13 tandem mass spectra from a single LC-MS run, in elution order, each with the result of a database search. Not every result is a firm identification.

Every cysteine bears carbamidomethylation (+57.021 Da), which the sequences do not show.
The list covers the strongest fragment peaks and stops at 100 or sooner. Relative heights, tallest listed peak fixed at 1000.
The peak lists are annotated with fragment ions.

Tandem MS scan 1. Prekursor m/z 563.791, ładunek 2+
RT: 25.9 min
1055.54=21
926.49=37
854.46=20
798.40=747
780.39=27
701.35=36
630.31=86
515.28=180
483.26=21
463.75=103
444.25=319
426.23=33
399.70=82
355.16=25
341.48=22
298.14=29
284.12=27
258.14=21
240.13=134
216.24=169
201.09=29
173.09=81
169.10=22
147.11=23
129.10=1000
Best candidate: no reliable match

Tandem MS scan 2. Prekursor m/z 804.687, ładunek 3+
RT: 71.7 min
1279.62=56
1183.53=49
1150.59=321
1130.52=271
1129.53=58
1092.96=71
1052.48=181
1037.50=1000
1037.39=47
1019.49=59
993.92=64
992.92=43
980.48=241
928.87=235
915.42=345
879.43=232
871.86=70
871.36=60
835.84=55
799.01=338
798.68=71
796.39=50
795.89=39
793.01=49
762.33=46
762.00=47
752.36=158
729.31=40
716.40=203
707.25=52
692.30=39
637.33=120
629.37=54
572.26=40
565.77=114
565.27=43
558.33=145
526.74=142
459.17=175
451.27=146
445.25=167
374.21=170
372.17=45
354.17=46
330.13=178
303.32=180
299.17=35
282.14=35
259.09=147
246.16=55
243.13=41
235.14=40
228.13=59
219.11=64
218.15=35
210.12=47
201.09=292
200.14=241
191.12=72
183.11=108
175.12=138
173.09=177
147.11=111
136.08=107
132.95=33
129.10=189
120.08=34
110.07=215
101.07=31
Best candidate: none found

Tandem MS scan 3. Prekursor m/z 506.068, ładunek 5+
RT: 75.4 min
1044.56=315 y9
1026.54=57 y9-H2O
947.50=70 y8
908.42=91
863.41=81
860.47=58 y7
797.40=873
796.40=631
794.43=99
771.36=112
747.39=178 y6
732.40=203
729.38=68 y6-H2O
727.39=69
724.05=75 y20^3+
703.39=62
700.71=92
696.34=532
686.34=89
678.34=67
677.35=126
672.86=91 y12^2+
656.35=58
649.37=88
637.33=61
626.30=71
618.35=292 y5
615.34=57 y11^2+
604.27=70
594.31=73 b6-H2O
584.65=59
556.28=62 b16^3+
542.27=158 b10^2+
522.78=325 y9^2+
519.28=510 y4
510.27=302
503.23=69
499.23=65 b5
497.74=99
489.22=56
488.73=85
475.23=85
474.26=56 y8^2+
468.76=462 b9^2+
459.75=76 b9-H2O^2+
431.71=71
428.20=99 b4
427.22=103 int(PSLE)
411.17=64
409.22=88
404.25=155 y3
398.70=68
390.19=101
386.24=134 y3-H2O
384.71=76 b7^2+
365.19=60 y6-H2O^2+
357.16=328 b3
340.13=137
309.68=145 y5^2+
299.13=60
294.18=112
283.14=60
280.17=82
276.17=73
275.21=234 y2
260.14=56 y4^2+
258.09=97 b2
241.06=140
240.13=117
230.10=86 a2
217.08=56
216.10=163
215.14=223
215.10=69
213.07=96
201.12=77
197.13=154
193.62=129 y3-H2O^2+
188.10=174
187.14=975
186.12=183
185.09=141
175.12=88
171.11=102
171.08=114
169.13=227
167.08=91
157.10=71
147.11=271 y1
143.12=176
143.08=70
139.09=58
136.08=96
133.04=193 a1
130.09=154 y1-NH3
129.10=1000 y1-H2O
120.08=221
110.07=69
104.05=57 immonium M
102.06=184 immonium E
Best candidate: CPVAAIRPAM[Oxidation]VDGKPSLEVDEKK
Estimated confidence: 99%
Matched intensity: 42%

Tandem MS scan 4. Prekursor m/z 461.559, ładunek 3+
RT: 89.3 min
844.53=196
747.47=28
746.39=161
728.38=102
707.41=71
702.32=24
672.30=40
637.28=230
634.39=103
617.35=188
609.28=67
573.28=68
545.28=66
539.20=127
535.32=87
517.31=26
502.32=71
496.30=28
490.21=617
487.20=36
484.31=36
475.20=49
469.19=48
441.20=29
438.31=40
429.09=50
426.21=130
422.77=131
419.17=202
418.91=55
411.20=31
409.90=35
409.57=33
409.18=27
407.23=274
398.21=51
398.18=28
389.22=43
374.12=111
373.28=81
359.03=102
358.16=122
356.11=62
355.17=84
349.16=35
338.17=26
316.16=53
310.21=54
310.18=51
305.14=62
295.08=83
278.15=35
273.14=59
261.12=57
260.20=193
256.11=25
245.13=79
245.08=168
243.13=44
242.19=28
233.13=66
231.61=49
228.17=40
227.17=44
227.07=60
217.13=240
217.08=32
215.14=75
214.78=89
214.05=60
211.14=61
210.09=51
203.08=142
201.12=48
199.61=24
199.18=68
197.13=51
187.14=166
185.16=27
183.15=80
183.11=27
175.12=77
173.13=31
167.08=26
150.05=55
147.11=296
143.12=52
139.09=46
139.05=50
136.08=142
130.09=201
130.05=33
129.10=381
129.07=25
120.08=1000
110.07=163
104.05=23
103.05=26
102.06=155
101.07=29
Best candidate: unassigned
Seems to contain ions of: M[Oxidation]M[Oxidation]PFPIVKPYK (3+, m/z 461.58): 147.11 is y1, 295.08 is b2, 310.18 is y2, 407.23 is y3, 535.32 is y4, 539.20 is b4, 634.39 is y5, 747.47 is y6, 844.53 is y7

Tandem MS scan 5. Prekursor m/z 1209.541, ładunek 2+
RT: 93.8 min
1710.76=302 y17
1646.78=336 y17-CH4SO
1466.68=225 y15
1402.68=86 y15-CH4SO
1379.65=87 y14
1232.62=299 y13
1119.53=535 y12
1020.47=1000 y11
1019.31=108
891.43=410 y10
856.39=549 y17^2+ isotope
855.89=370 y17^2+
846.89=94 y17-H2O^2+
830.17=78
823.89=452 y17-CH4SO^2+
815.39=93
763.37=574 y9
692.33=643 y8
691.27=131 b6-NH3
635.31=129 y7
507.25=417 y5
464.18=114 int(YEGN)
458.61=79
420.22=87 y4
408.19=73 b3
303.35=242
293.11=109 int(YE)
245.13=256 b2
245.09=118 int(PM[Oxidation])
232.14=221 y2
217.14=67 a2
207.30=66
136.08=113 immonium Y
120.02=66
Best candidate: LMYEGNPM[Oxidation]SM[Oxidation]IVEQAGGASSTGR
Estimated confidence: 99%
Matched intensity: 91%

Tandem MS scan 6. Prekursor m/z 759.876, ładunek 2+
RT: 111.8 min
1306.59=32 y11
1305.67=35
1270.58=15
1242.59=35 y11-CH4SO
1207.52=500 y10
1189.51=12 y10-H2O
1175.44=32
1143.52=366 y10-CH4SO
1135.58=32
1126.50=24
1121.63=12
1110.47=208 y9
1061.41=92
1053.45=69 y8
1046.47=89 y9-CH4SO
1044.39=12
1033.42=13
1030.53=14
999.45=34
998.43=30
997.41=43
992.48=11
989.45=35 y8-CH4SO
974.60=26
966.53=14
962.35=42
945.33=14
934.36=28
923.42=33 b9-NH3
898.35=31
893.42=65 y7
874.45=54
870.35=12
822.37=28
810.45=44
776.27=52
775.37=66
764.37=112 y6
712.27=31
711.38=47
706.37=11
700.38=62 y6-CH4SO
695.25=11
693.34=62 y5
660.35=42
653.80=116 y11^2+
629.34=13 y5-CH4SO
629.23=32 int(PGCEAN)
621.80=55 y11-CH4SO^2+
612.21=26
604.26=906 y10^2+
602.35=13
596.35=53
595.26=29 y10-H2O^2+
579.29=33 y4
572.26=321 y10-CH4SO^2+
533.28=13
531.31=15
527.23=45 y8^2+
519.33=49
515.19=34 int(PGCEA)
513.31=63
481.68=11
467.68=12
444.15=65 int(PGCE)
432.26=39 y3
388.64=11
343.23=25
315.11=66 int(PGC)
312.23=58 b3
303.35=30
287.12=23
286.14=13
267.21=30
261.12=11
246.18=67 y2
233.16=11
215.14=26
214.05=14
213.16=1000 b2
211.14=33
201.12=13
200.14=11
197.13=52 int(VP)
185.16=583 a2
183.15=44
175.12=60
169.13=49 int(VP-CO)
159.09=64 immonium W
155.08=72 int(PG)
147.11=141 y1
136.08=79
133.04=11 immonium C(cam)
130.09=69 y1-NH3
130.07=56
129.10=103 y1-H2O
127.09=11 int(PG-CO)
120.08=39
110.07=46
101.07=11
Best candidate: LVVPGCEANM[Oxidation]WVK
Estimated confidence: 99%
Matched intensity: 76%

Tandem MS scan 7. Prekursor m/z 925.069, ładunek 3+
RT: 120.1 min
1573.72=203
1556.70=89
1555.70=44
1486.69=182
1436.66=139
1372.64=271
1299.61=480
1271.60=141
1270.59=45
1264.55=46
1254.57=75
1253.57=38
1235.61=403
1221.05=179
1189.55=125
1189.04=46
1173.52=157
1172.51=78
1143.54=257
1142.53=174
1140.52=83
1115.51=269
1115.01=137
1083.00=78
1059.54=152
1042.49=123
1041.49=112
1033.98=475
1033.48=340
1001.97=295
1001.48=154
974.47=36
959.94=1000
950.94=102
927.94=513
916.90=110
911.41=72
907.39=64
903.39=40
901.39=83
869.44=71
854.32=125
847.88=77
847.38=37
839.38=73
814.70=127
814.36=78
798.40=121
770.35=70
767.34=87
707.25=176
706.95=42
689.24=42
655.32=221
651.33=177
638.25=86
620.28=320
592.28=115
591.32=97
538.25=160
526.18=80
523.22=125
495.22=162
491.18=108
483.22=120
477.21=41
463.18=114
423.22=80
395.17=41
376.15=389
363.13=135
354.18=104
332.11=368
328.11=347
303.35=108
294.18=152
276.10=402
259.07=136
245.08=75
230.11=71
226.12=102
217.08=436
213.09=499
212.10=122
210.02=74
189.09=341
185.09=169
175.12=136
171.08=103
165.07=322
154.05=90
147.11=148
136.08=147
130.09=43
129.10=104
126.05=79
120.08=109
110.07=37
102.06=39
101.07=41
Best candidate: unknown

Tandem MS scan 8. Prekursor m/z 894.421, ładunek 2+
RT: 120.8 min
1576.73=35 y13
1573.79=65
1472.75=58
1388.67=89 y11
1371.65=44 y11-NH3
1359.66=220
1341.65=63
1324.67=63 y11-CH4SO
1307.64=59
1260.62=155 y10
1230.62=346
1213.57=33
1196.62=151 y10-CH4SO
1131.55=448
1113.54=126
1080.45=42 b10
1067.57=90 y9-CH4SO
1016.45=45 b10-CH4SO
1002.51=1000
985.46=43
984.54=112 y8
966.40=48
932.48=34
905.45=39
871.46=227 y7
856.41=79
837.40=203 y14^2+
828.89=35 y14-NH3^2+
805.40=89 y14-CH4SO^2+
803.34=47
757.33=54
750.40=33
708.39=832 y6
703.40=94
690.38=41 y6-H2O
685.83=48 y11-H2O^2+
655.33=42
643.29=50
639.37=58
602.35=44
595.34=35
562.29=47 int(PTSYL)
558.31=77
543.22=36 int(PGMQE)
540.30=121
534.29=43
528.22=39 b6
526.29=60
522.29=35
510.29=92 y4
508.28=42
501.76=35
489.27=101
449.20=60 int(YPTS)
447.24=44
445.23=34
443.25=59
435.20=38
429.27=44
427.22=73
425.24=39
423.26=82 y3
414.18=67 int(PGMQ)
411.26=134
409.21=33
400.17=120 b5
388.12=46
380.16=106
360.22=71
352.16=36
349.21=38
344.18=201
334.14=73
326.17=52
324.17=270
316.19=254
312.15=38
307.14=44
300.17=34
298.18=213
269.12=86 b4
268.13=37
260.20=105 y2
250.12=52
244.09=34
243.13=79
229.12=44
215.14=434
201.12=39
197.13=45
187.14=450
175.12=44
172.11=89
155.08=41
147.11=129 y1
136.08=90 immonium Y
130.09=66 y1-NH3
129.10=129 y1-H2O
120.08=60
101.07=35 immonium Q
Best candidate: GGPGMQEM[Oxidation]LYPTSYLK
Estimated confidence: 99%
Matched intensity: 33%

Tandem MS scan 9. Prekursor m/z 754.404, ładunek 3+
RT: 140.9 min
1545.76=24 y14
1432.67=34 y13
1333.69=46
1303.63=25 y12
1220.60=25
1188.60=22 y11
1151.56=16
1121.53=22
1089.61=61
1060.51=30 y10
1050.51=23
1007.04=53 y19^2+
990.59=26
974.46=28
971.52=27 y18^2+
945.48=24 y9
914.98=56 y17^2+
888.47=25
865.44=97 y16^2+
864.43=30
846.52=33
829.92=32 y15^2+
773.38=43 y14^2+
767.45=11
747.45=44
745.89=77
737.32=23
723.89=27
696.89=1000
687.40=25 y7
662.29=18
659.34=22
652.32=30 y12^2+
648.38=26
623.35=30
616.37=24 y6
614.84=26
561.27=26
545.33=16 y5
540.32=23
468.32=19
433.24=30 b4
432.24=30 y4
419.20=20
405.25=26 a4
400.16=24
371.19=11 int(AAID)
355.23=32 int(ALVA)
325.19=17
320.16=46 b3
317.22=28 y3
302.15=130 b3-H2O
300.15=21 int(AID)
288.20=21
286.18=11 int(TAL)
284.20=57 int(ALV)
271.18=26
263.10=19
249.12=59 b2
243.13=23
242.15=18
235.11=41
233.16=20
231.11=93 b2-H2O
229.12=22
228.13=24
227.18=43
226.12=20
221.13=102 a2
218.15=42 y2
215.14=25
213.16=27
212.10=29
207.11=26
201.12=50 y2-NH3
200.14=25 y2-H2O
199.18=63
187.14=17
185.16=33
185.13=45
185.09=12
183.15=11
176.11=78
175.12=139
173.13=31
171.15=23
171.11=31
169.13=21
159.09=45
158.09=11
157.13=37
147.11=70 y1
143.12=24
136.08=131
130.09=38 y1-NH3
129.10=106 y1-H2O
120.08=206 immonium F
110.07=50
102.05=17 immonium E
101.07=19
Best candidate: FTALVAIIEDKDEEAAIDVAK
Estimated confidence: 99%
Matched intensity: 38%

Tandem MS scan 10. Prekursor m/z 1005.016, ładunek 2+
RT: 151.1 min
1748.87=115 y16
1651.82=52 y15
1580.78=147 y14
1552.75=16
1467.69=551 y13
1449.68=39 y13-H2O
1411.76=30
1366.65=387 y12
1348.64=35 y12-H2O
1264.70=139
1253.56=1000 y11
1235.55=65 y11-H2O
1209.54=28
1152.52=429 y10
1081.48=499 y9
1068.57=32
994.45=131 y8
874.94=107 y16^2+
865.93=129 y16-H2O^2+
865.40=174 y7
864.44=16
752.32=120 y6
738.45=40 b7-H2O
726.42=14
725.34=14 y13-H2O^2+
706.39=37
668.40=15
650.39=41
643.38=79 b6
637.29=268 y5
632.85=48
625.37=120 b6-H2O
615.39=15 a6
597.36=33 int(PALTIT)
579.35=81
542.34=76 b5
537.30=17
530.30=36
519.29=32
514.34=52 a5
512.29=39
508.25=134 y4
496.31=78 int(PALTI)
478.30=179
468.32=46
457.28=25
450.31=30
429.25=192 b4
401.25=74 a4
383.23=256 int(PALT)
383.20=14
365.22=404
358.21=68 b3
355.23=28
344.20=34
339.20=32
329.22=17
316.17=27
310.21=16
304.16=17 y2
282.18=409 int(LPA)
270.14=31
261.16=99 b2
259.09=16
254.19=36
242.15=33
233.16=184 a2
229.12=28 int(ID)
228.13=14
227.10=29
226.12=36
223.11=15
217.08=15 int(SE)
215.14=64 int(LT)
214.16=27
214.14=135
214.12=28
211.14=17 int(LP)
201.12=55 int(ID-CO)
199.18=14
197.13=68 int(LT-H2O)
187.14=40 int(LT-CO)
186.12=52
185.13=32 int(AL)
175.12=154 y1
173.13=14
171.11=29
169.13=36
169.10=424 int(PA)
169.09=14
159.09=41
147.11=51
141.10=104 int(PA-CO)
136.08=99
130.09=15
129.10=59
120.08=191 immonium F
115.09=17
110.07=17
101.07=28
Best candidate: FLPALTITASEIDEGFER
Estimated confidence: 99%
Matched intensity: 76%

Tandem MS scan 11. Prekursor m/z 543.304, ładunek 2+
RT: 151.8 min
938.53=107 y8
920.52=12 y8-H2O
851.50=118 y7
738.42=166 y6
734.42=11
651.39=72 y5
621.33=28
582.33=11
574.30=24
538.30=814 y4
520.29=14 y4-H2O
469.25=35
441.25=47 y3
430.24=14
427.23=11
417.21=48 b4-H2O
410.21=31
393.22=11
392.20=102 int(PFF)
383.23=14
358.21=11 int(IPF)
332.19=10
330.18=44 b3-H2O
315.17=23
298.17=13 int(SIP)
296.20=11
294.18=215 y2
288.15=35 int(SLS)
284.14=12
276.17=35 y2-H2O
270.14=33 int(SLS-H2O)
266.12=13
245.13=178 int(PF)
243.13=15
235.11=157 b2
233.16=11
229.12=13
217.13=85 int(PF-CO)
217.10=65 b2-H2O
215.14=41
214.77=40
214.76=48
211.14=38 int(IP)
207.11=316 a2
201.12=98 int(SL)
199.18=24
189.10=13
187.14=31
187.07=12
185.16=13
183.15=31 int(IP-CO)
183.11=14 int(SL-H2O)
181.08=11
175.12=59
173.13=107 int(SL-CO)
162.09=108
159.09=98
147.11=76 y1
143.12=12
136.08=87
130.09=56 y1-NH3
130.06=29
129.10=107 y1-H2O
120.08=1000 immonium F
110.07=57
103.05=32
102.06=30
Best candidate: FSLSIPFFK
Estimated confidence: 99%
Matched intensity: 80%

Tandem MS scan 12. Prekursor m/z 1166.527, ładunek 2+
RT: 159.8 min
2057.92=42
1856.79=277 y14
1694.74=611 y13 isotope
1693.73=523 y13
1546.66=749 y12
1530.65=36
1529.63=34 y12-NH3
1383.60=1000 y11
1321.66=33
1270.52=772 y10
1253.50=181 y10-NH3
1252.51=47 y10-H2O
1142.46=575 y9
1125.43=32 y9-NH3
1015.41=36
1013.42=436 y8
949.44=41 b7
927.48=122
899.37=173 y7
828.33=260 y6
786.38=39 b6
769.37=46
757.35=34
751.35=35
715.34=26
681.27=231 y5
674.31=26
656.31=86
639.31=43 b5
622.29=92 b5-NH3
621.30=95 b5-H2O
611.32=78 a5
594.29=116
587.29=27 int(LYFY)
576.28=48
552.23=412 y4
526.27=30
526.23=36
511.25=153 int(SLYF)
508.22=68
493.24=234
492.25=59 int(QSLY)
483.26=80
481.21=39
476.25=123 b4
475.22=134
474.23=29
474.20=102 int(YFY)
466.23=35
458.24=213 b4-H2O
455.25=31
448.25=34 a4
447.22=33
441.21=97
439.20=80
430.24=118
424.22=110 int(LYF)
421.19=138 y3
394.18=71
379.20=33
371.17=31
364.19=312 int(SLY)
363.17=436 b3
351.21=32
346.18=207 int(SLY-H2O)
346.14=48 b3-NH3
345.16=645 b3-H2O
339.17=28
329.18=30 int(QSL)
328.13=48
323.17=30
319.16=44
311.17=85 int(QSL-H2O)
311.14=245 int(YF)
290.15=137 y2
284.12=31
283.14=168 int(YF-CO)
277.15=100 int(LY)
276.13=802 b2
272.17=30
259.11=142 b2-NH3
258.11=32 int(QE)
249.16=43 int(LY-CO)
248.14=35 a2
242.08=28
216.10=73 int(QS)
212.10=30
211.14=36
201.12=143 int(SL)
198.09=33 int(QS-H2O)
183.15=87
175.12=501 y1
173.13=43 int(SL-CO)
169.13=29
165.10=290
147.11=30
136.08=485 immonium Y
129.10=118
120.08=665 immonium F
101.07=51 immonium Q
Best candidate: FQSLYFYLQENAFEMMDR
Estimated confidence: 99%
Matched intensity: 83%

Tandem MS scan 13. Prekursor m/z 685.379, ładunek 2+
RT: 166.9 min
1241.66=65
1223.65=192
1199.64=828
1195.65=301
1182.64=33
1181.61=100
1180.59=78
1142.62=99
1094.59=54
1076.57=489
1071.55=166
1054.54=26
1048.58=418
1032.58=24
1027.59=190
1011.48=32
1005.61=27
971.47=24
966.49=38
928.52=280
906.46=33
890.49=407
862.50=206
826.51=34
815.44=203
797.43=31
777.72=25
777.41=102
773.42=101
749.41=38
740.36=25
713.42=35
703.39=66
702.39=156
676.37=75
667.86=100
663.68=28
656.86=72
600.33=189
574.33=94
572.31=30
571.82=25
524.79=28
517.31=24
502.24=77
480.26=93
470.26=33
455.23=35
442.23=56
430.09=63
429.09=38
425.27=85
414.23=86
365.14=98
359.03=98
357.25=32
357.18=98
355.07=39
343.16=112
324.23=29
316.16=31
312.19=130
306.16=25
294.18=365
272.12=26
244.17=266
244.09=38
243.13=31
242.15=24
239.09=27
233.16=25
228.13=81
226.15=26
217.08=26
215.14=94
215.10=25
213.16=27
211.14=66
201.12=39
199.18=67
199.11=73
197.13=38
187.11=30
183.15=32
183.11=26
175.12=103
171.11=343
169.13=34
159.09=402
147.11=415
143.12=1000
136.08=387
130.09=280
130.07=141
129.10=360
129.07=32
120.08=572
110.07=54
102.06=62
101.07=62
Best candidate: no reliable match

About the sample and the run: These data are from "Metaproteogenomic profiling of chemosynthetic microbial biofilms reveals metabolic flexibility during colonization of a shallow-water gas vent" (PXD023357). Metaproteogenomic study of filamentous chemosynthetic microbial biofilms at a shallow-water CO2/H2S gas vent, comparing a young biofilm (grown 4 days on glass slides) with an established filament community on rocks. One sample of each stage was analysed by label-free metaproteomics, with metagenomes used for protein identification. Recorded for this sample: organism: microbial mat metagenome (Epsilon- and Gammaproteobacteria); material: filamentous microbial biofilm; setting: shallow-water marine gas vent, about 3 m depth; extract: total protein, Laemmli buffer and urea, in-gel trypsin digest; method: label-free nanoLC-MS/MS, C18, Q Exactive HF, data-dependent acquisition. Proteins were subjected to digestion with trypsin.